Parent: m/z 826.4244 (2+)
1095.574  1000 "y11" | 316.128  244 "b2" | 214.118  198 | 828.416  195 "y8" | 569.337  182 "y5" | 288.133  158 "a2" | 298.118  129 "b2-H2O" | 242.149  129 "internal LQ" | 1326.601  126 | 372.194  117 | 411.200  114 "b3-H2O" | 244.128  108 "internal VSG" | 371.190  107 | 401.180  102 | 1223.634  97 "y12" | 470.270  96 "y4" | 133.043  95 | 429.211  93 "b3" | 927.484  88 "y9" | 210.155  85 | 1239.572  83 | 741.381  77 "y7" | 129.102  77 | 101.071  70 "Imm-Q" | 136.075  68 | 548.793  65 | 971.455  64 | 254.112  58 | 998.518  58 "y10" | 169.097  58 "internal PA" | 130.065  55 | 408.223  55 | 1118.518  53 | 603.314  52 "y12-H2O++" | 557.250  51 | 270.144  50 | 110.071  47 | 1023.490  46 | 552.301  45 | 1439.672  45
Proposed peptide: EWLQPAVSGDVPTPR (99%)
Modifications: none
Molecular formula: C74H114N20O23
Precursor error: -1.4 ppm
Protein: Tip elongation aberrant protein 1-like (LOC116299858, A0A6P8IDM7)
Residues: 290-304
Residues the ladder does not order: E1-W2, G9-D10, P12-R15

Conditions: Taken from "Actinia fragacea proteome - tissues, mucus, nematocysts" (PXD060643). Organism: Actinia fragacea. Recorded for this sample: extract: SDT buffer protein extract, trypsin digest. Cleaved with trypsin. Mass spectrometer used: Q Exactive HF.